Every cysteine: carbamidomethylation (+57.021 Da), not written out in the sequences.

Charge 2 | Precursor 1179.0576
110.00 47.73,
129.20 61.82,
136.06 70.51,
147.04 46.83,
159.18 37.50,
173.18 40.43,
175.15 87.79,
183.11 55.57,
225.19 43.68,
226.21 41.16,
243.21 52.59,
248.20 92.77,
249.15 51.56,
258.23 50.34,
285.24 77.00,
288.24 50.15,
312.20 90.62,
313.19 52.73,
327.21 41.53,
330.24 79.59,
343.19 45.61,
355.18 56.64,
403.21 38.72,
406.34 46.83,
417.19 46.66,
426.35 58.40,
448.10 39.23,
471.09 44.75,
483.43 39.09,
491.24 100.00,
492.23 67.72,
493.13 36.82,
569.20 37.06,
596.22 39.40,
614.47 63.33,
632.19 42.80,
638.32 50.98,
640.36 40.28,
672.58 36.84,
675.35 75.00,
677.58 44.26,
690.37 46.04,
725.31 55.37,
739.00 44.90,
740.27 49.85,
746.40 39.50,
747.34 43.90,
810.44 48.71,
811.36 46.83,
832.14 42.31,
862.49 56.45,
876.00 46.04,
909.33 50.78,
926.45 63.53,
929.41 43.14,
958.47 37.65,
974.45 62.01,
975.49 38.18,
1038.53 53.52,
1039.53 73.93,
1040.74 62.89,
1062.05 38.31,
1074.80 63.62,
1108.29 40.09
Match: LSELGNQYSNNVLDATM(+15.99)GWTK
Certainty: near certain
Next best: none
Mods: oxidation on M17
Formula: C101H157N27O36S
Calculated monoisotopic mass: 2356.1005 Da
Precursor mass error: +0.1 ppm
Bond coverage: 9 of 20
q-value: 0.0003
Precursor neutral mass: 2356.101 Da
Residues the ladder does not order: L1-E3, L4-G5, Q7-V12, L13-D14, A15-T16, G18-W19
Assigned peaks: y1 (147.04); y2 (248.20); y4 (491.24); y5 (638.32); y7 (810.44); y9 (1038.53); y16²⁺ (929.41); b3 (330.24); b6 (614.47); b2-H2O (183.11); b3-H2O (312.20); b9-H2O (974.45); a2 (173.18); imm. Y (136.06); imm. W (159.18); b9-H2O 13C (975.49)

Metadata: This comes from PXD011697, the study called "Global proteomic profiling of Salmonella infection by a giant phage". Sample origin: Salmonella phage SPN3US. Experimental condition: material: cells; medium: M9CA medium with glucose. Peptides were generated by digestion with trypsin. Spectra from Orbitrap Fusion Lumos. Fragment masses are of low resolution, good to about 0.5 m/z.